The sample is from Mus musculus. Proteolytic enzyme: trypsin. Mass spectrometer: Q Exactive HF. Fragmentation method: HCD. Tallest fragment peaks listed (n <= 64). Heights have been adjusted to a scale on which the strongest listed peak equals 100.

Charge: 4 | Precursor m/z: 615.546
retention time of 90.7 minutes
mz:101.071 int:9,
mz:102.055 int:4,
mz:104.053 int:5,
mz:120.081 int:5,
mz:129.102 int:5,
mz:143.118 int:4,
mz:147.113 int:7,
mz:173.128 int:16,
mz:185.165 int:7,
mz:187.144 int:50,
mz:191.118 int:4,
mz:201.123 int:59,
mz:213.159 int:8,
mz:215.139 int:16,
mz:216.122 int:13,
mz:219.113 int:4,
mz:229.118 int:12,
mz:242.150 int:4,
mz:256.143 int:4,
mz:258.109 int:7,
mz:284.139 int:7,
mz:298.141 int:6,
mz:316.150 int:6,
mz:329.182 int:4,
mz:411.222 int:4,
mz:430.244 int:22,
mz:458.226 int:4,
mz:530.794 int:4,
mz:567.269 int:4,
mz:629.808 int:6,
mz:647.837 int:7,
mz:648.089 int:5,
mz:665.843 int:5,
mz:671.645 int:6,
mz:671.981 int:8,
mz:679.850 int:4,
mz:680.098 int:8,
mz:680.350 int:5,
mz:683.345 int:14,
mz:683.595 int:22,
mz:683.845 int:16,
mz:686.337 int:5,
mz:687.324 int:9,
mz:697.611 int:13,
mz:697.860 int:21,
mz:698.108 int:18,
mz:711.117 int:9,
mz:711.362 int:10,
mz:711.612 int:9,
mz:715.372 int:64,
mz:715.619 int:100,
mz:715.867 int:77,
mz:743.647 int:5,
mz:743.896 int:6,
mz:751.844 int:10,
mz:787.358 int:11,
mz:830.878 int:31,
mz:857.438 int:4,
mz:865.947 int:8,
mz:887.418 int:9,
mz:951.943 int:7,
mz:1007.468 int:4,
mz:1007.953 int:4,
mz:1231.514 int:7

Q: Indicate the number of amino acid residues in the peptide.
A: The peptide is 21 residues long.

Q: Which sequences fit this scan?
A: DLSLQEISAEDMAFREGHPWK, very strong

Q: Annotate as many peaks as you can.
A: imm Q = 101.07 | imm E = 102.06 | imm M = 104.05 | imm F = 120.08 | y1-H2O = 129.10 | y1 = 147.11 | a2 = 201.12 | b2 = 229.12 | b3-H2O = 298.14 | b3 = 316.15 | int(SLQ) = 329.18 | b4-H2O = 411.22 | y3 = 430.24 | int(SLQE) = 458.23 | y10²⁺ = 629.81 | b6 = 686.34 | y11²⁺ = 687.32 | y12²⁺ = 751.84 | y13²⁺ = 787.36 | y14²⁺ = 830.88 | y15²⁺ = 887.42 | y16²⁺ = 951.94

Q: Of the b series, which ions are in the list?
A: b2, b3 and b6.

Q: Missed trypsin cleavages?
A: Count: 1. Location: after R15.

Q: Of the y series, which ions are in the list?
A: y1, y3, y10, y11, y12, y13, y14, y15 and y16.

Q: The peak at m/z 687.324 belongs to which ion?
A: Assignment for m/z 687.324: y11²⁺, i.e. the last 11 residues (DMAFREGHPWK), charge 2+.